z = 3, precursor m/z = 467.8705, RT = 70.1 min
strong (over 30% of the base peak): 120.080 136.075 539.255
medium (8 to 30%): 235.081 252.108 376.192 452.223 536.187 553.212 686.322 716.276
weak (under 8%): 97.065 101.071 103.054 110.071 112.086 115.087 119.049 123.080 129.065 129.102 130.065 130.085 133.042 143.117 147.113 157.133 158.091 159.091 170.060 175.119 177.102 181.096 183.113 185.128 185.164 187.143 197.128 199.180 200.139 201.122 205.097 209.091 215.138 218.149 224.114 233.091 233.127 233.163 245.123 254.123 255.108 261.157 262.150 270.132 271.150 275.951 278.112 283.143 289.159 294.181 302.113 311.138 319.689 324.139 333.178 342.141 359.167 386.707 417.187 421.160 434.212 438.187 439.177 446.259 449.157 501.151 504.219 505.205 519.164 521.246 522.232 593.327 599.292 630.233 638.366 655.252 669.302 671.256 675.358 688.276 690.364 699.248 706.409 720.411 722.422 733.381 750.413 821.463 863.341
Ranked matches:
1. NHWDYFYNRS	99%
PTMs: none
Calculated mass: 1400.5898 Da
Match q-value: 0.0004
Order not shown by the fragments: N1-H2, R9-S10
Explained peaks:
y2	262.150
y3	376.192
y4	539.255
y4^2+	270.132
y5	686.322
b2	252.108
b3	438.187
b4	553.212
b5	716.276
b6	863.341
y2-17	245.123
y3-17	359.167
y4-18	521.246
y4-17	522.232
y5-17	669.302
b2-17	235.081
b3-17	421.160
b4-17	536.187
b5-17	699.248
a2	224.114
a5	688.276
internal-NR	271.150
internal-YN	278.112
internal-YF-28	283.143
internal-WD	302.113
internal-YF	311.138
internal-YNR	434.212
imm H	110.071
imm R-17	112.086
imm F	120.080
imm Y	136.075
imm W	159.091

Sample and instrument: Metaproteomics of free-living bacterioplankton (0.2–3 µm) during a North Sea spring phytoplankton bloom, sampled at 7 am and 9 pm on three consecutive days to resolve semi-diurnal changes, plus single morning samples six days before and four days after to capture longer-term changes. Each filter was analysed in replicate by gel fractionation LC-MS/MS. Seawater sequentially filtered (10, 3, 0.2 µm); 0.2 µm filter proteins extracted, TCA precipitated, SDS-PAGE separated into 20 gel slices, in-gel trypsin digestion; label-free LC-MS/MS on Q Exactive. Recorded for this sample: organism: bacterioplankton community (unclassified bacteria); material: seawater, 0.2-3 µm filter fraction (free-living bacteria); setting: coastal North Sea, 1 m depth, spring phytoplankton bloom; time: sampling day 7; time of day: 9 pm (late); fraction: gel slice 19. Proteolytic enzyme: trypsin. Peptides were fragmented with HCD and the spectra were recorded on Q Exactive.